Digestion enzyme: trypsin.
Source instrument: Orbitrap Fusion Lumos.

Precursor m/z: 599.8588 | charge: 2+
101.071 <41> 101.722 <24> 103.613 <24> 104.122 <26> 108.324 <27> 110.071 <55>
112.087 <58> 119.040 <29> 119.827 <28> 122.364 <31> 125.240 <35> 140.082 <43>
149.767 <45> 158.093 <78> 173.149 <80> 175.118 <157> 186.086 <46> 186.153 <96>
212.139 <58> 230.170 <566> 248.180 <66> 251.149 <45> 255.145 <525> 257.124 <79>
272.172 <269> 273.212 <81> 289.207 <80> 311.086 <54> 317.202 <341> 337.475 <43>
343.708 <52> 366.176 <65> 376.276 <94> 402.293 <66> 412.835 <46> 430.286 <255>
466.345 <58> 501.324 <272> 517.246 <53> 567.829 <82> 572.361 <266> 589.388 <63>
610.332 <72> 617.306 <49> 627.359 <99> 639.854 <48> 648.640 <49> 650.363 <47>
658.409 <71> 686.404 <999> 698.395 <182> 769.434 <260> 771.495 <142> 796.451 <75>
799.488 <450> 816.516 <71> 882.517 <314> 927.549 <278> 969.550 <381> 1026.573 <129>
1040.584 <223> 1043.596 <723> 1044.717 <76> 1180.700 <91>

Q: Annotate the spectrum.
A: 175.118 = y1+; 272.172 = y2+; 627.359 = y5+; 698.395 = y6+; 769.434 = y7+; 882.517 = y8+; 317.202 = b1+; 430.286 = b2+; 501.324 = b3+; 572.361 = b4+; 686.404 = b5+; 799.488 = b6+; 927.549 = b7+; 158.093 = y1-NH3+; 255.145 = y2-NH3+; 610.332 = y5-NH3+; 289.207 = a1+; 402.293 = a2+; 658.409 = a5+; 771.495 = a6+; 186.086 = internal AN; 257.124 = internal AAN; 101.071 = Imm-Q; 112.087 = Imm-R-NH3; 230.170 = tag ion

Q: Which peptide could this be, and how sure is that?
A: (tmt)-SLAANLQPR
Estimated confidence: near certain
Other candidates: none close